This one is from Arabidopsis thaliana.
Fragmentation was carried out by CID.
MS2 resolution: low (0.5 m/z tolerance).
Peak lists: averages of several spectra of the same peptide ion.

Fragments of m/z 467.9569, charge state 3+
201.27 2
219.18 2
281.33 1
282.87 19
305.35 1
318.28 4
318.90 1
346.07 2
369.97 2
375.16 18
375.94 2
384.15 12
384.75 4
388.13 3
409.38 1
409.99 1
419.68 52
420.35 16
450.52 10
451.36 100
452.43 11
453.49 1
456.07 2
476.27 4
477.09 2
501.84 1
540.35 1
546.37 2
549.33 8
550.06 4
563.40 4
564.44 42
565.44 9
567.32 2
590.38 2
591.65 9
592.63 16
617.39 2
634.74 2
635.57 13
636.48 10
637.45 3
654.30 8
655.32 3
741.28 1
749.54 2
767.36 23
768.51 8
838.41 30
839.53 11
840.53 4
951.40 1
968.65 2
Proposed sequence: [iTRAQ8plex]-DFSLALK[iTRAQ8plex]
Confidence: secure, 99%
Modifications: an iTRAQ 8-plex tag on the N-terminus and an iTRAQ 8-plex tag on K7; Formula: C51[13C]14H108N14[15N]2O17; Theoretical neutral mass: 1400.8489 Da; Explained intensity: 79%; Bonds covered: 6 of 6; Source protein: Oxygen-evolving enhancer protein 3-2, chloroplastic (PSBQ2, Q41932); Position in protein: 110-116; Organism: Arabidopsis thaliana; Residues the ladder does not order: none
Peak annotations: 451.36 y1; 419.68 b5²⁺; 564.44 y2; 838.41 b5; 767.36 b4; 282.87 y2²⁺; 375.16 y4²⁺ or b4-H2O²⁺; 420.35 b1; 635.57 y3; 384.15 b4²⁺; 452.43 y1 isotope; 839.53 b5 isotope; 565.44 y2 isotope; 768.51 b4 isotope; 654.30 b3; 549.33 b2-H2O; 318.28 y3²⁺; 476.27 b6²⁺; 655.32 b3 isotope; 567.32 b2